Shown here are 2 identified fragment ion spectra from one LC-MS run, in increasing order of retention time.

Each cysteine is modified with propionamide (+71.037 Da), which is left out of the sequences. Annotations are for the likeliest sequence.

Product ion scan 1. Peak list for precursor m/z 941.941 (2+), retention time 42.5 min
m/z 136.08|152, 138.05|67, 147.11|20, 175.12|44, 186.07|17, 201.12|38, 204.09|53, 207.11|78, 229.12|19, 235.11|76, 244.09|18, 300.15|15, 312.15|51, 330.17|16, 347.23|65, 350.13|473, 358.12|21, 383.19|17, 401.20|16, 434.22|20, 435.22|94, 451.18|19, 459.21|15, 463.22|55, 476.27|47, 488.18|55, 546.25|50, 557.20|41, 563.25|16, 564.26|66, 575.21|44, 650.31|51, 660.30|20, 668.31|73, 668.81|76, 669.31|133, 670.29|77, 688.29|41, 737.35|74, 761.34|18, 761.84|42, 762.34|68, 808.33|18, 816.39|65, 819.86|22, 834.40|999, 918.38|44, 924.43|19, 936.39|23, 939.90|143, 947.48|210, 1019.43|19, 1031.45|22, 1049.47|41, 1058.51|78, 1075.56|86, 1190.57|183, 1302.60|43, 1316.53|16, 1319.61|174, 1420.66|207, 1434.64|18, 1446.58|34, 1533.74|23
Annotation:
  147.11 y1 +K
  347.23 y3 +SL
  476.27 y4 +E
  650.31 y5 +C
  737.35 y6 +S
  834.40 y7 +P
  947.48 y8 +L
  1075.56 y9 +Q
  1190.57 y10 +D
  1319.61 y11 +E
  1420.66 y12 +T
  1533.74 y13 +L
  235.11 b2 +YA
  350.13 b3 +D
  463.22 b4 +L
  564.26 b5 +T
  808.33 b7 +ED
  936.39 b8 +Q
  1049.47 b9 +L
  816.39 y7-H2O
  1058.51 y9-NH3
  1302.60 y11-NH3
  546.25 b5-H2O
  918.38 b8-H2O
  1031.45 b9-H2O
  207.11 a2
  435.22 a4
  201.12 SL internal
  229.12 DL internal
  244.09 DQ internal
  300.15 ADL internal
  312.15 DLT-H2O internal
  330.17 DLT internal
  401.20 ADLT internal
  459.21 DLTE internal
  488.18 PSCE internal
  575.21 PSCES internal
  688.29 PSCESL internal
  136.08 imm(Y)
Leading candidate: YADLTEDQLPSCESLK
ID confidence: 99%
Runners-up: -
Mods: only the fixed ones; Theoretical neutral mass: 1881.8666 Da; Source protein: Phosphoglycerate mutase 1 (PGAM1, P18669); Organism: Homo sapiens

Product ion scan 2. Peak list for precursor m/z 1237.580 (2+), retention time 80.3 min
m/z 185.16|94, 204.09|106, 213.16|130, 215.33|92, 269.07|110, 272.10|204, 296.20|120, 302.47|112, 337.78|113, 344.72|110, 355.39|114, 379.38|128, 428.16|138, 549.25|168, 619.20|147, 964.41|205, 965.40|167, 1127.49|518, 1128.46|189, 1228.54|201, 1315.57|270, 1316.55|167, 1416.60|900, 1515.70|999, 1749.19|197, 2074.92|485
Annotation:
  549.25 y4
  964.41 y8
  1127.49 y9 +Y
  1228.54 y10 +T
  1315.57 y11 +S
  1416.60 y12 +T
  1515.70 y13 +V
  213.16 b2 +LV
  296.20 b3-H2O
  185.16 a2
  272.10 PC internal
Leading candidate: LVTSPCCIVTSTYGWTANMER
ID confidence: 90%
Runners-up: -
Mods: only the fixed ones; Theoretical neutral mass: 2473.1440 Da; Source protein: Heat shock protein HSP 90-alpha (HSP90AA1, P07900); Organism: Homo sapiens

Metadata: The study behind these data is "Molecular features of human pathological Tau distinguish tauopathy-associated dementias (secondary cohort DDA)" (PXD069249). Organism of origin: Homo sapiens. The sample: material: brain tissue, Brodmann area 39; extract: sarkosyl-insoluble fraction; clinical group: progressive supranuclear palsy. Proteolysis: trypsin. How were the spectra acquired? On Q Exactive HF, using HCD.